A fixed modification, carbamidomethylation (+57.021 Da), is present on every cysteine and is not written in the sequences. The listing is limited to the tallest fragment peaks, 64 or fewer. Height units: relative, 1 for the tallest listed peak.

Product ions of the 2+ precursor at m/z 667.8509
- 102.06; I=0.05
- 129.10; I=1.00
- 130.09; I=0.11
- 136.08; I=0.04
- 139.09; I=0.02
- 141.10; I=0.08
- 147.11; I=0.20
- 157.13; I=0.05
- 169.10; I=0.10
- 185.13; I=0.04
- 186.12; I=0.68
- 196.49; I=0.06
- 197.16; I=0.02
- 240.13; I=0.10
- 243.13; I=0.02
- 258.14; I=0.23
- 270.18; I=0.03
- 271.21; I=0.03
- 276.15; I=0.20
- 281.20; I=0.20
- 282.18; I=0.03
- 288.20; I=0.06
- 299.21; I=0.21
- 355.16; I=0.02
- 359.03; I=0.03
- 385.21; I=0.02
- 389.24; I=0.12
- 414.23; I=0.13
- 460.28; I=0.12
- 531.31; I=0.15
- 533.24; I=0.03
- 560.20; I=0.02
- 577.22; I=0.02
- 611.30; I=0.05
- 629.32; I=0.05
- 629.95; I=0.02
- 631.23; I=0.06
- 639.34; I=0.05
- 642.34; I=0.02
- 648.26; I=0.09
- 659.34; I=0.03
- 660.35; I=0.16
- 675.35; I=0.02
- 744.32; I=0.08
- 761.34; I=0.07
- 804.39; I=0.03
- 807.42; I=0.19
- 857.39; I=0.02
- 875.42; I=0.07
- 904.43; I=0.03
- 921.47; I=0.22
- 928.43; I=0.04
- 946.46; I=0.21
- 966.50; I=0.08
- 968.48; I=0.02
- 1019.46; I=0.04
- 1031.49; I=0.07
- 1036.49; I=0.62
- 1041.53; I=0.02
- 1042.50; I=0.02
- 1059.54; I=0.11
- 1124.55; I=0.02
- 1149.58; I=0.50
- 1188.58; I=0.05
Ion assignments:
147.11 → y1 +K
276.15 → y2 +E
389.24 → y3 +I
460.28 → y4 +A
531.31 → y5 +A
660.35 → y6 +E
807.42 → y7 +F
921.47 → y8 +N
1036.49 → y9 +D
1149.58 → y10 +I
639.34 → y11(2+) +K
186.12 → b2 +GK
299.21 → b3 +I
414.23 → b4 +D
675.35 → b6 +NF
804.39 → b7 +E
875.42 → b8 +A
946.46 → b9 +A
1059.54 → b10 +I
1188.58 → b11 +E
129.10 → y1-H2O
130.09 → y1-NH3
258.14 → y2-H2O
642.34 → y6-H2O
1019.46 → y9-NH3
169.10 → b2-NH3
281.20 → b3-H2O
282.18 → b3-NH3
1041.53 → b10-H2O
271.21 → a3
659.34 → precursor-NH3(2+)
157.13 → AI-CO internal
185.13 → AI internal
243.13 → IE internal
385.21 → EAAI internal
102.06 → E immonium
Top candidate: GKIDNFEAAIEK (99%)
Monoisotopic mass: 1333.6878 Da
Explained intensity: 83%
Bond coverage: 11 of 11
Protein match: Structural maintenance of chromosomes protein (SMACR_04013, A0A8S8ZMK8)
Position in protein: 446-457
Species: Sordaria macrospora
Measured neutral mass: 1333.687 Da
Order taken from the database: none

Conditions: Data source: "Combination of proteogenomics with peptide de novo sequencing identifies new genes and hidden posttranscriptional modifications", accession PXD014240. Origin (species): Sordaria macrospora. Recorded for this sample: strain: R19027 (wild type); genotype: wild type; genome: PRJNA391581; material: mycelium; time: 7 days; medium: BMM liquid medium; method: trypsin digestion, pH 8. Proteins were subjected to digestion with trypsin.